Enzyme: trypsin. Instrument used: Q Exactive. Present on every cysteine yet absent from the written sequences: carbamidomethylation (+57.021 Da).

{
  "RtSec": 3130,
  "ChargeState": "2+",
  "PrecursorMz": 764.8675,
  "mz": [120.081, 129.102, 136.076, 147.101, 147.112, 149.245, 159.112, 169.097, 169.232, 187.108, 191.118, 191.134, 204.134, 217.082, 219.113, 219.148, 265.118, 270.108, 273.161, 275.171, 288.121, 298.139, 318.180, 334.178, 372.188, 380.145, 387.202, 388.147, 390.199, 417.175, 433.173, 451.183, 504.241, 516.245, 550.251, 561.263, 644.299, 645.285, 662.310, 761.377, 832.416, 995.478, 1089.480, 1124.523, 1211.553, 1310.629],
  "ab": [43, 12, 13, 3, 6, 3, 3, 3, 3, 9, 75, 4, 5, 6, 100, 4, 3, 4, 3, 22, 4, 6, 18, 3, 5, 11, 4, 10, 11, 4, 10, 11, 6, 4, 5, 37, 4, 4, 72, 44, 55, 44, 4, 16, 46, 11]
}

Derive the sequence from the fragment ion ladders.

A neutral mass of 1527.720 Da follows from the precursor at m/z 764.8675 with charge 2+.

From a start of water plus a proton (19.018), the y ions read from the C-terminal end:
y1 147.112: +128.094 = K
y2 204.134: +57.022 = G
y3 275.171: +71.037 = A
y4 390.199: +115.028 = D
y5 504.241: +114.042 = N
y6 561.263: +57.022 = G
y7 662.310: +101.047 = T
y8 761.377: +99.067 = V
y9 832.416: +71.039 = A
y10 995.478: +163.062 = Y
y11 1124.523: +129.045 = E
y12 1211.553: +87.030 = S
y13 1310.629: +99.076 = V
Step from the final y ion to the whole peptide (MH+): 218.10 = a gap that could be A + F

b series, N-terminal end first, starting from the mass of a proton (1.007):
b2 219.113: +218.106 = a gap that could be A + F
b3 318.180: +99.067 = V

These steps get as far as [218.106]VSEYAVTGNDAGK, leaving the gaps open.

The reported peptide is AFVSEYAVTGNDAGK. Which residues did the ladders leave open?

218.106 Da is AF, whose residues add up to 218.106.
Total: 1527.721 Da calculated, 1527.720 Da from the precursor.

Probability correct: 0.99
Assignments: y1 = 147.112, y2 = 204.134, y3 = 275.171, y4 = 390.199, y5 = 504.241, y6 = 561.263, y7 = 662.310, y8 = 761.377, y9 = 832.416, y10 = 995.478, y11 = 1124.523, y12 = 1211.553, y13 = 1310.629, b2 = 219.113, b3 = 318.180, y1-H2O = 129.102, y2-NH3 = 187.108, y4-H2O = 372.188, y7-H2O = 644.299, y7-NH3 = 645.285, b4-H2O = 387.202, b5-H2O = 516.245, a2 = 191.118, internal SE = 217.082, internal FVS = 334.178, internal SEY = 380.145, internal TGND = 388.147, internal SEYA = 451.183, immonium F = 120.081, immonium Y = 136.076